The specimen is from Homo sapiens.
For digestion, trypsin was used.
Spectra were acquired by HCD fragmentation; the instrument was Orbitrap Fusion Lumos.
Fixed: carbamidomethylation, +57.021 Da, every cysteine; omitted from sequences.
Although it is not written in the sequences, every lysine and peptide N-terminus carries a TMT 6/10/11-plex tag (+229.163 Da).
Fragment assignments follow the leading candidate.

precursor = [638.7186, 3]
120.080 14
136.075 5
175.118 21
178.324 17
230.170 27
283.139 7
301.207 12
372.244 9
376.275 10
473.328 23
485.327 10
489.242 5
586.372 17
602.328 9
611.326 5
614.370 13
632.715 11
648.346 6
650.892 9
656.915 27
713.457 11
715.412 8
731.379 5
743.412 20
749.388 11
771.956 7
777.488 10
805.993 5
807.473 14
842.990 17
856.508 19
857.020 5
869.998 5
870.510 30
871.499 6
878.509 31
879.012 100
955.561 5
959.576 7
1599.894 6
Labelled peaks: 175.118: y1 +R, 489.242: y4 +QGE, 602.328: y5 +L, 959.576: y6 +K, 586.372: y8(2+) +LV, 650.892: y9(2+) +E, 715.412: y10(2+) +E, 771.956: y11(2+) +L, 807.473: y12(2+) +A, 301.207: b1 +A, 372.244: b2 +A, 485.327: b3 +L, 614.370: b4 +E, 743.412: b5 +E, 856.508: b6 +L, 955.561: b7 +V, 656.915: b8(2+) +K, 713.457: b9(2+) +L, 777.488: b10(2+) +Q, 805.993: b11(2+) +G, 870.510: b12(2+) +E, 632.715: precursor-H2O(3+), 230.170: intact tag
Possible peptides: {"AALEELVKLQGER": "very strong"}
Chemical formula: C79[13C]8H150N20[15N]2O25; Calculated mass: 1913.1352 Da; Precursor error: -0.6 ppm; Matched intensity: 53%; Bonds covered: 12 of 12; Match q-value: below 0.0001; Protein: Histidine--tRNA ligase, cytoplasmic (HARS1, P12081); Species: Homo sapiens; Neutral mass: 1913.134 Da